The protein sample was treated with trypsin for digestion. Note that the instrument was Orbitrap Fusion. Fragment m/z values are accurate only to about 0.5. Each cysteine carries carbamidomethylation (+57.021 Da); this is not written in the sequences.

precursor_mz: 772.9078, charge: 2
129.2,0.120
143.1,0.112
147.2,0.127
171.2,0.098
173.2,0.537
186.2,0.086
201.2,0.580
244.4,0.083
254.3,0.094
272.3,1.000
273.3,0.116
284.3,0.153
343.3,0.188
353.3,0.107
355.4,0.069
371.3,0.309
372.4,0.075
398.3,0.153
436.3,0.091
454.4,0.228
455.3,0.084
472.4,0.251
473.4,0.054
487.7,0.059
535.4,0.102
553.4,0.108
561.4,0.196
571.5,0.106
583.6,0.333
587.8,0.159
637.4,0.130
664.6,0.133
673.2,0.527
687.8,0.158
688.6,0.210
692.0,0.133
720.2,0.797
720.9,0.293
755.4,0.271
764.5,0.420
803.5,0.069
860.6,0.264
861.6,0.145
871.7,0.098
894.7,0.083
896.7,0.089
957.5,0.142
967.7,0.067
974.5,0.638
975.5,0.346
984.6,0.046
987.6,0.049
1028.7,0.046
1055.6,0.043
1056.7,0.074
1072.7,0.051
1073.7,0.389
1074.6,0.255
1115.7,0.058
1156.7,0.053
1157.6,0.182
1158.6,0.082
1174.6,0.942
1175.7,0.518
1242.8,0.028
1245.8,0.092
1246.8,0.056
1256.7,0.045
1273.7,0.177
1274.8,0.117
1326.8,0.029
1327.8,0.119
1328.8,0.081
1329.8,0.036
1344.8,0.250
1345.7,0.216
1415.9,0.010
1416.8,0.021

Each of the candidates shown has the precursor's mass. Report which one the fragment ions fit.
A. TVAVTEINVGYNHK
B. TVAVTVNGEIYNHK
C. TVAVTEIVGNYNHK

TVAVTVNGEIYNHK, choice B. Count the b and y ions that match: 16 for A, 22 for B and 16 for C.

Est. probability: 99%
Marked peaks: y1-H2O = 129.2, y1 = 147.2, a2 = 173.2, b2 = 201.2, a3 = 244.4, b3-H2O = 254.3, b3 = 272.3, y2 = 284.3, a4 = 343.3, b4-H2O = 353.3, b4 = 371.3, b4 iso1 = 372.4, y3 = 398.3, b5-H2O = 454.4, b5-H2O iso1 = 455.3, b5 = 472.4, b5 iso1 = 473.4, b6-H2O = 553.4, y4 = 561.4, b6 = 571.5, y11++ = 637.4, y12++ = 673.2, y6 = 803.5, y7 = 860.6, y7 iso1 = 861.6, b9 = 871.7, y8-NH3 = 957.5, b10-NH3 = 967.7, y8 = 974.5, y8 iso1 = 975.5, b10 = 984.6, y9-H2O = 1055.6, y9-NH3 = 1056.7, y9 = 1073.7, y9 iso1 = 1074.6, y10-H2O = 1156.7, y10-NH3 = 1157.6, y10-NH3 iso1 = 1158.6, y10 = 1174.6, y10 iso1 = 1175.7, y11-NH3 = 1256.7, y11 = 1273.7, y11 iso1 = 1274.8, y12-H2O = 1326.8, y12-NH3 = 1327.8, y12-NH3 iso1 = 1328.8, y12 = 1344.8, y12 iso1 = 1345.7